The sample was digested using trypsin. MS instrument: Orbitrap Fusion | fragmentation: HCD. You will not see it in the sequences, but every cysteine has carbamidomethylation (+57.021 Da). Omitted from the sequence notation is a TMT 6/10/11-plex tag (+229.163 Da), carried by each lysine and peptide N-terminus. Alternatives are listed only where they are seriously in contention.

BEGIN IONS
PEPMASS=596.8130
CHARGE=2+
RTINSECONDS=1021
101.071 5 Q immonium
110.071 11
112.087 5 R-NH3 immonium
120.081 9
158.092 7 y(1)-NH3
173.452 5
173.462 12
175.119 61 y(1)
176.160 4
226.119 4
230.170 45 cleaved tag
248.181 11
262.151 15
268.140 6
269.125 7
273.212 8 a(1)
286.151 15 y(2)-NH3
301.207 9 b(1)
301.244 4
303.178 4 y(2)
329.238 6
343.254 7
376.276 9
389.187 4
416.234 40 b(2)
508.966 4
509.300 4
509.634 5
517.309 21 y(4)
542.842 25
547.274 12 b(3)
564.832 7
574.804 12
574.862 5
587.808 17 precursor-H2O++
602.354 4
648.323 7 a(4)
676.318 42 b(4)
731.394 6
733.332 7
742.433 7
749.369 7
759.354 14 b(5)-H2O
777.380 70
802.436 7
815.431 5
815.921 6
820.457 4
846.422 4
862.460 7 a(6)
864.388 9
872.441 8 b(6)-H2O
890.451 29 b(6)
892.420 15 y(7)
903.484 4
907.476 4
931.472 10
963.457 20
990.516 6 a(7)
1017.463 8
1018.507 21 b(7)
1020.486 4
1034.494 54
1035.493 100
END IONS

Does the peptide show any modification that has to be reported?
None to report.

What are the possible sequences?
ADMETLQR, 0.99

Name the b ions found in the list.
b1, b2, b3, b4, b6 and b7.

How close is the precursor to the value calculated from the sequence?
Theoretical m/z 596.8133; mass error -0.5 ppm.

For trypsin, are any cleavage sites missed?
Zero.

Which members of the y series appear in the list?
y1, y2, y4 and y7.